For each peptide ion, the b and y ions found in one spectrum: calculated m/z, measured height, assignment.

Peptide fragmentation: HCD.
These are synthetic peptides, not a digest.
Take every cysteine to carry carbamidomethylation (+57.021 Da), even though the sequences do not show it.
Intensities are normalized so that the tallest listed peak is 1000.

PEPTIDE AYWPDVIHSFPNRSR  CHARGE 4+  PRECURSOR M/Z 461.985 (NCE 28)
175.119;20 = y1
235.108;120 = b2
315.178;20 = y5++
334.174;50 = y8+++
388.712;30 = y6++
404.891;50 = y10+++
432.228;150 = y7++
443.234;30 = y11+++
475.585;1000 = y12+++
500.757;350 = y8++
537.611;60 = y13+++
557.299;290 = y9++
606.833;340 = y10++
629.348;20 = y5
664.347;460 = y11++
712.873;710 = y12++
776.416;10 = y6

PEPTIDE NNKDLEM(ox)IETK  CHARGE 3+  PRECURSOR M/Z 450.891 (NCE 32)
147.113;380 = y1
229.093;70 = b2
236.611;20 = b4++
245.647;30 = y4++
248.160;1000 = y2
319.165;80 = y5++
357.674;20 = b6++
377.203;420 = y3
431.192;20 = b7++
472.215;240 = b4
490.287;720 = y4
497.742;30 = y8++
561.789;160 = y9++
585.299;150 = b5
618.811;70 = y10++
637.323;500 = y5
714.342;80 = b6
766.365;130 = y6
879.449;70 = y7
994.476;140 = y8

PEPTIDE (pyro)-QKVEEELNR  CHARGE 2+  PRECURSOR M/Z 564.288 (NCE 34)
175.119;140 = y1
240.134;1000 = b2
289.162;170 = y2
339.203;590 = b3
402.246;270 = y3
468.245;120 = b4
508.772;30 = y8++
531.289;350 = y4
597.288;30 = b5
660.331;410 = y5
726.330;20 = b6
789.374;590 = y6
888.442;340 = y7

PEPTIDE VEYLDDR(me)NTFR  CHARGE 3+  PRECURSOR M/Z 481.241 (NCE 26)
175.119;10 = y1
229.118;120 = b2
354.201;40 = y5++
392.182;10 = b3
411.714;120 = y6++
469.228;60 = y7++
525.770;120 = y8++
607.302;1000 = y9++
671.823;430 = y10++

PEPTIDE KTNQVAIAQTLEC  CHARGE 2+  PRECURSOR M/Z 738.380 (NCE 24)
179.048;1000 = y1
230.150;20 = b2
308.091;890 = y2
413.743;40 = b8++
421.175;280 = y3
472.251;110 = b4
477.772;50 = b9++
522.223;310 = y4
528.296;350 = b10++
571.320;350 = b5
584.838;90 = b11++
642.357;300 = b6
649.359;200 = b12++
650.281;180 = y5
721.319;490 = y6
755.441;900 = b7
826.478;280 = b8
834.403;110 = y7
905.440;110 = y8
954.537;310 = b9
1004.508;20 = y9
1055.584;260 = b10
1168.668;530 = b11
1297.711;370 = b12

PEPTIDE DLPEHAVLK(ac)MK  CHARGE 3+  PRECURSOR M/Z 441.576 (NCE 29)
147.113;80 = y1
229.118;140 = b2
278.153;90 = y2
434.757;720 = y7++
448.259;130 = y3
499.279;100 = y8++
547.805;1000 = y9++
561.343;220 = y4
660.411;190 = y5
731.448;290 = y6
868.507;170 = y7
997.550;40 = y8

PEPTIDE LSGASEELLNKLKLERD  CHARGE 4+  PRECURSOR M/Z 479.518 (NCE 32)
134.045;20 = y1
201.123;190 = b2
258.145;20 = b3
266.640;20 = y4++
290.146;100 = y2
301.187;30 = y7+++
329.182;20 = b4
330.687;40 = y5++
339.201;40 = y8+++
376.896;20 = y9+++
387.229;30 = y6++
414.591;20 = y10+++
416.214;20 = b5
419.188;120 = y3
451.277;90 = y7++
457.605;20 = y11+++
500.619;20 = y12+++
508.298;350 = y8++
529.630;280 = y13+++
532.273;300 = y4
545.257;20 = b6
553.309;150 = y14+++
564.840;570 = y9++
572.316;200 = y15+++
601.327;210 = y16+++
621.382;620 = y10++
660.367;320 = y5
674.299;40 = b7
685.904;710 = y11++
750.425;470 = y12++
773.452;250 = y6
793.941;1000 = y13++
829.460;210 = y14++
857.970;100 = y15++
901.547;100 = y7
1015.589;140 = y8
1128.674;50 = y9
1241.758;20 = y10

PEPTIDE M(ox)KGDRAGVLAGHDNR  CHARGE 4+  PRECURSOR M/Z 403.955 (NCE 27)
271.128;333 = y4++
289.162;370 = y2
299.638;148 = y5++
335.157;111 = y6++
389.211;111 = y11+++
391.699;148 = y7++
416.211;111 = b8++
427.553;74 = y12+++
442.219;185 = b13+++
446.560;1000 = y13+++
472.753;148 = b9++
489.259;222 = y14+++
508.271;74 = b10++
536.782;148 = b11++
541.248;74 = y4
598.269;111 = y5
669.306;74 = y6

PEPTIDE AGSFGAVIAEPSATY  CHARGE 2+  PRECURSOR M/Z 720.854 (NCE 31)
129.066;30 = b2
182.081;920 = y1
216.098;90 = b3
283.129;860 = y2
354.166;60 = y3
363.166;80 = b4
420.188;110 = b5
441.198;30 = y4
491.225;230 = b6
538.251;1000 = y5
590.293;370 = b7
667.293;80 = y6
703.377;180 = b8
774.414;120 = b9
851.415;50 = y8
903.457;200 = b10
1087.542;20 = b12
1158.579;40 = b13
1259.627;10 = b14

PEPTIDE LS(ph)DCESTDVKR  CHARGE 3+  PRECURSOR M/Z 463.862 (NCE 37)
175.119;480 = y1
201.645;130 = y3++
259.158;20 = y4++
281.090;20 = b2
303.214;280 = y2
309.682;50 = y5++
353.198;90 = y6++
402.282;500 = y3
417.719;20 = y7++
497.735;80 = y8++
517.309;370 = y4
618.357;400 = y5
705.389;1000 = y6
834.432;540 = y7
994.462;70 = y8

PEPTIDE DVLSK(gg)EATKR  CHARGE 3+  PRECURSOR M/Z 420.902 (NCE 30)
175.119;110 = y1
215.103;210 = b2
303.214;30 = y2
328.187;10 = b3
404.262;70 = y3
423.743;240 = y6++
467.259;840 = y7++
475.299;140 = y4
523.801;1000 = y8++
573.336;30 = y9++
604.341;230 = y5
846.479;50 = y6
933.511;60 = y7

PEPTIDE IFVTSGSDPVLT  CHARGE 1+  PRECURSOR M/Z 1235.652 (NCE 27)
233.150;50 = y2
261.160;250 = b2
360.228;190 = b3
429.271;650 = y4
461.276;200 = b4
544.298;120 = y5
548.308;80 = b5
605.329;80 = b6
631.330;30 = y6
688.351;80 = y7
692.361;110 = b7
775.383;120 = y8
807.388;1000 = b8
876.431;240 = y9
904.441;140 = b9
975.499;160 = y10
1003.509;680 = b10
1116.594;410 = b11
1122.568;10 = y11

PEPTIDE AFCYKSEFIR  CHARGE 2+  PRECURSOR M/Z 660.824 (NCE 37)
175.119;430 = y1
219.113;260 = b2
288.203;70 = y2
379.143;310 = b3
390.224;60 = y6++
435.271;260 = y3
471.756;40 = y7++
551.771;290 = y8++
564.314;160 = y4
625.305;100 = y9++
651.346;1000 = y5
779.441;770 = y6
942.504;670 = y7
1102.535;500 = y8
1249.603;20 = y9

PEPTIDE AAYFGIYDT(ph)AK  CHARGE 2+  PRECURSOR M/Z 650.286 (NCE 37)
143.081;420 = b2
147.113;380 = y1
218.150;310 = y2
306.145;590 = b3
514.191;170 = y4
677.254;520 = y5
790.338;120 = y6
847.360;1000 = y7
994.428;410 = y8